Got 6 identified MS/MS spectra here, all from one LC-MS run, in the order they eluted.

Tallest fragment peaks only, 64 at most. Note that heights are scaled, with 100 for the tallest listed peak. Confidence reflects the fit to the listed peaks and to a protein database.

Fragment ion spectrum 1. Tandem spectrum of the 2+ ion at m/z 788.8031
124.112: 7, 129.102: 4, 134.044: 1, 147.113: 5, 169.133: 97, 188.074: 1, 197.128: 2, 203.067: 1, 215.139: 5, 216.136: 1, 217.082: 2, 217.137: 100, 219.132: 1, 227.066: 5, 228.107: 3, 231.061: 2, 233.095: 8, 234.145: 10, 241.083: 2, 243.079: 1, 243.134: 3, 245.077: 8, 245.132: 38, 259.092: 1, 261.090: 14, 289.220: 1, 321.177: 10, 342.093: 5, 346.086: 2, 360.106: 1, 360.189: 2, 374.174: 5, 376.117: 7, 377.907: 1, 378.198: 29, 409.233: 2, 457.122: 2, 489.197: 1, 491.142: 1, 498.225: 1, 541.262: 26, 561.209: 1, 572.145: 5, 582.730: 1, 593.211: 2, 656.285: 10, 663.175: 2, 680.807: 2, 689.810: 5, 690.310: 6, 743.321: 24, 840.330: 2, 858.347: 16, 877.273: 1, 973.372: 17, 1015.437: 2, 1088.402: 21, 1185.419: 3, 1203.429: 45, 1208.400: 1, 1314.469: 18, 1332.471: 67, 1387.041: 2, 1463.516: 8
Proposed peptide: LMEDDDDSDYGSSK (99%)
Ions assigned: 147.113 -> y(1) | 234.145 -> y(2) | 321.177 -> y(3) | 378.198 -> y(4) | 541.262 -> y(5) | 656.285 -> y(6) | 743.321 -> y(7) | 858.347 -> y(8) | 973.372 -> y(9) | 1088.402 -> y(10) | 1203.429 -> y(11) | 1332.471 -> y(12) | 1463.516 -> y(13) | 245.132 -> b(2) | 374.174 -> b(3) | 489.197 -> b(4) | 129.102 -> y(1)-H2O | 216.136 -> y(2)-H2O | 360.189 -> y(4)-H2O | 840.330 -> y(8)-H2O | 1185.419 -> y(11)-H2O | 593.211 -> y(11)-H2O++ | 1314.469 -> y(12)-H2O | 217.137 -> a(2) | 203.067 -> int(DS) | 217.082 -> int(ED-CO) | 227.066 -> int(ED-H2O) | 231.061 -> int(DD) | 233.095 -> int(ME-CO) | 243.079 -> int(ME-H2O) | 245.077 -> int(ED) | 261.090 -> int(ME) | 342.093 -> int(EDD-H2O) | 346.086 -> int(DDD) | 360.106 -> int(EDD) | 376.117 -> int(MED) | 491.142 -> int(MEDD)

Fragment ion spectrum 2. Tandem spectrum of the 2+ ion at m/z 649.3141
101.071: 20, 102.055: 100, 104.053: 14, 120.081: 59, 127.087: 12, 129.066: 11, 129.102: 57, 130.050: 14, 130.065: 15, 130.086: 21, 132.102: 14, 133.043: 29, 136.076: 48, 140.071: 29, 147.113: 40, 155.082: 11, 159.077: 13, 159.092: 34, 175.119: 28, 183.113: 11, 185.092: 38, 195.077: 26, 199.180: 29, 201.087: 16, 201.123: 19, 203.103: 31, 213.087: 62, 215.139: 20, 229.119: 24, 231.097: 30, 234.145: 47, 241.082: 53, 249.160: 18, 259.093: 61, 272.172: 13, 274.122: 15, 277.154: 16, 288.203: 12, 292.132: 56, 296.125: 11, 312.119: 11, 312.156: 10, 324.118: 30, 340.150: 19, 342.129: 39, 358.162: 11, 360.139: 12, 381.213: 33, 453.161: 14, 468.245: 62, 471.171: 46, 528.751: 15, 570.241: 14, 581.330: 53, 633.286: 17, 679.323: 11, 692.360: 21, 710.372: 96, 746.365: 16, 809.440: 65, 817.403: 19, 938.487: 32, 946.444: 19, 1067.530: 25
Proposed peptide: ETEEVELSFSK (99%)
Ions assigned: 147.113 -> y(1) | 234.145 -> y(2) | 381.213 -> y(3) | 468.245 -> y(4) | 581.330 -> y(5) | 710.372 -> y(6) | 809.440 -> y(7) | 938.487 -> y(8) | 1067.530 -> y(9) | 231.097 -> b(2) | 360.139 -> b(3) | 129.102 -> y(1)-H2O | 130.086 -> y(1)-NH3 | 692.360 -> y(6)-H2O | 213.087 -> b(2)-H2O | 342.129 -> b(3)-H2O | 471.171 -> b(4)-H2O | 570.241 -> b(5)-H2O | 102.055 -> a(1) | 203.103 -> a(2) | 183.113 -> int(LS-H2O) | 201.123 -> int(LS) | 229.119 -> int(EV) | 241.082 -> int(EE-H2O) | 259.093 -> int(EE) | 340.150 -> int(EEV-H2O) | 358.162 -> int(EEV) | 120.081 -> imm. F

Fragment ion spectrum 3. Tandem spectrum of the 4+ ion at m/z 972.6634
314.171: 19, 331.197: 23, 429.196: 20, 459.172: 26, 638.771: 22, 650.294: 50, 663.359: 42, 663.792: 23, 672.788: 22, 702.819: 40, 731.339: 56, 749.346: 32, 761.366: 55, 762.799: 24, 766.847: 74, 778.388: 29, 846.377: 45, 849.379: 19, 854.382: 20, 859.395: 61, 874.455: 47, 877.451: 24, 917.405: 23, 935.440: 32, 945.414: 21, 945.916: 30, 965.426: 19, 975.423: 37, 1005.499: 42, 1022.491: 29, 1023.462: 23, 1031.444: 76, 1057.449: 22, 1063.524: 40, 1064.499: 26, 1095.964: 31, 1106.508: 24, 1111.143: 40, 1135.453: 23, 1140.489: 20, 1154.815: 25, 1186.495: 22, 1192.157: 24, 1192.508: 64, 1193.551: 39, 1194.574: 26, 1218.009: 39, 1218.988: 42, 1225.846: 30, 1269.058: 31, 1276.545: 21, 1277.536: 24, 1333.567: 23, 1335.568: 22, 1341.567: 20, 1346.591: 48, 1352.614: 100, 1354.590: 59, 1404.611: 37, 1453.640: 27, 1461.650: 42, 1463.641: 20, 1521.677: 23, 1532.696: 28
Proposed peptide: VDVDEYDENKFVDEEDGGDGQAGPDEGEVDSC[+57.0215]LRQ (90%)
Ions assigned: 1192.508 -> y(10) | 1404.611 -> y(12) | 702.819 -> y(12)++ | 1461.650 -> y(13) | 731.339 -> y(13)++ | 1532.696 -> y(14) | 766.847 -> y(14)++ | 945.414 -> y(18)++ | 1031.444 -> y(20)++ | 1095.964 -> y(21)++ | 1218.009 -> y(23)++ | 1192.157 -> y(32)+++ | 314.171 -> b(3) | 429.196 -> b(4) | 1354.590 -> b(11) | 1453.640 -> b(12) | 849.379 -> b(14)++ | 859.395 -> y(7)-H2O | 965.426 -> y(19)-NH3++ | 945.916 -> y(18)++ 13C

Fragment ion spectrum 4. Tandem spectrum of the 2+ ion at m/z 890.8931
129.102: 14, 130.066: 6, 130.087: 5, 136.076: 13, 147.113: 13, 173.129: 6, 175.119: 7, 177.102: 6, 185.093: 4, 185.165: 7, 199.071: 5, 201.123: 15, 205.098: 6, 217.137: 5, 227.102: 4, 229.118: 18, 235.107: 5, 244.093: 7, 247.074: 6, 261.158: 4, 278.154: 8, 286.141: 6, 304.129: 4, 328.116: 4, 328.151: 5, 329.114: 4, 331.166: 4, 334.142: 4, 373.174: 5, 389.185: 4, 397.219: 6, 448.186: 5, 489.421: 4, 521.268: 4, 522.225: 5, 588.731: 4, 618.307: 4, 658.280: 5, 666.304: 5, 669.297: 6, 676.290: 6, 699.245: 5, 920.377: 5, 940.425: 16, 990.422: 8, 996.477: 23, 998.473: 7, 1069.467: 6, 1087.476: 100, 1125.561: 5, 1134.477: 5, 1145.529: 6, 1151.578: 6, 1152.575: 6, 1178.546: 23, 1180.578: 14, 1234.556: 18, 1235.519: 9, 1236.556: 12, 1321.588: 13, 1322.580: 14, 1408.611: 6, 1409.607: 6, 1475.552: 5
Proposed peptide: LDGSSSFPASYFDEMK (99%)
Ions assigned: 147.113 -> y(1) | 278.154 -> y(2) | 522.225 -> y(4) | 669.297 -> y(5) | 990.422 -> y(8) | 1087.476 -> y(9) | 1234.556 -> y(10) | 1321.588 -> y(11) | 1408.611 -> y(12) | 229.118 -> b(2) | 286.141 -> b(3) | 373.174 -> b(4) | 129.102 -> y(1)-H2O | 130.087 -> y(1)-NH3 | 389.185 -> y(3)-H2O | 1069.467 -> y(9)-H2O | 676.290 -> b(7)-H2O | 201.123 -> a(2) | 235.107 -> int(SF) | 136.076 -> imm. Y | 1409.607 -> y(12) 13C

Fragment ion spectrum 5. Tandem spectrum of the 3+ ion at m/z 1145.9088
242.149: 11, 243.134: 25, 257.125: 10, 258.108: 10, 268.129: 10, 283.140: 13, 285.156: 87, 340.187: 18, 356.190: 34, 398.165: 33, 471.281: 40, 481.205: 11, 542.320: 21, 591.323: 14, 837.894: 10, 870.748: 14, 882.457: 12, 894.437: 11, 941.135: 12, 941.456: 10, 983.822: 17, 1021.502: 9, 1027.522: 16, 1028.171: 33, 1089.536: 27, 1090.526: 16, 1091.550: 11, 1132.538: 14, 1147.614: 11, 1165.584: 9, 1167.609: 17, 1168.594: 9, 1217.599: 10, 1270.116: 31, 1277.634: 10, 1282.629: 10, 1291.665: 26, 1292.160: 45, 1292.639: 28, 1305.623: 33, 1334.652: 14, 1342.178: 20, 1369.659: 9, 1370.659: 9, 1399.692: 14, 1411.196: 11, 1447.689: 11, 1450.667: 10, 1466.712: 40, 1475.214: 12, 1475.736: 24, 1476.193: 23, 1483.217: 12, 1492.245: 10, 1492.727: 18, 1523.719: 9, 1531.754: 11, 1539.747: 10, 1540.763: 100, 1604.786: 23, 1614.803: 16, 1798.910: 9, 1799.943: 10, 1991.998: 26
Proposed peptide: NIGAPGQDTPGVSLHPLSLDSPDREPGADAPLEL (90%)
Ions assigned: 471.281 -> y(4) | 542.320 -> y(5) | 882.457 -> y(9) | 1167.609 -> y(11) | 1282.629 -> y(12) | 1466.712 -> y(14) | 1991.998 -> y(19) | 1291.665 -> y(25)++ | 1342.178 -> y(26)++ | 1399.692 -> y(27)++ | 1492.245 -> y(29)++ | 1540.763 -> y(30)++ | 1604.786 -> y(32)++ | 285.156 -> b(3) | 356.190 -> b(4) | 1277.634 -> b(25)++ | 1447.689 -> b(29)++ | 1483.217 -> b(30)++ | 1531.754 -> b(31)++ | 243.134 -> y(2)-H2O | 268.129 -> b(3)-NH3 | 1089.536 -> b(12)-H2O | 1090.526 -> b(12)-NH3 | 242.149 -> int(IGA) | 258.108 -> int(ADA) | 283.140 -> int(PGQ) | 340.187 -> int(PLE) | 398.165 -> int(PGQD) | 591.323 -> int(PGVSLH) | 1292.160 -> y(25)++ 13C

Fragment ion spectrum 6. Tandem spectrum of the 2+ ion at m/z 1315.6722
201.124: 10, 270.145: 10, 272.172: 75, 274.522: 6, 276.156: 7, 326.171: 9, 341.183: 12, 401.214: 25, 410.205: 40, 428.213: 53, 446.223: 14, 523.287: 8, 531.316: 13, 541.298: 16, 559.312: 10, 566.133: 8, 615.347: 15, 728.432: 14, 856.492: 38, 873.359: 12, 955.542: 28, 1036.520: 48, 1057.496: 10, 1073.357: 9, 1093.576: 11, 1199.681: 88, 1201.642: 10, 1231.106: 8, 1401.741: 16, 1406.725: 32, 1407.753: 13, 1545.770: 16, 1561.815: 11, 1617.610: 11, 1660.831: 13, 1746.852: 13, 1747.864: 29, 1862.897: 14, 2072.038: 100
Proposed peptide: SASSLLPLDSNGSSDPFVQLTLEPR (99%)
Ions assigned: 272.172 -> y(2) | 401.214 -> y(3) | 615.347 -> y(5) | 728.432 -> y(6) | 856.492 -> y(7) | 1199.681 -> y(10) | 1401.741 -> y(12) | 1746.852 -> y(16) | 2072.038 -> y(19) | 1036.520 -> y(19)++ | 446.223 -> b(5) | 559.312 -> b(6) | 428.213 -> b(5)-H2O | 541.298 -> b(6)-H2O | 531.316 -> a(6) | 201.124 -> int(SL) | 326.171 -> int(PLD)

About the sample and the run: The biological material was derived from Homo sapiens. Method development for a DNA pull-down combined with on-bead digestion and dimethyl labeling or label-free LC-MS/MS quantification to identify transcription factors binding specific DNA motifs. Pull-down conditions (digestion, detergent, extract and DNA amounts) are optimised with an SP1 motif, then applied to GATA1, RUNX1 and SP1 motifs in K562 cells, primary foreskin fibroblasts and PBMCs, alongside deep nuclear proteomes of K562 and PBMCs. Recorded for this sample: material: peripheral blood mononuclear cell nuclear extract; treatment: none (nuclear proteome); extract: nuclear extract, FASP digest; method: label-free, SAX fractionation; fraction: SAX pH 3. For these spectra the fragmentation method was HCD.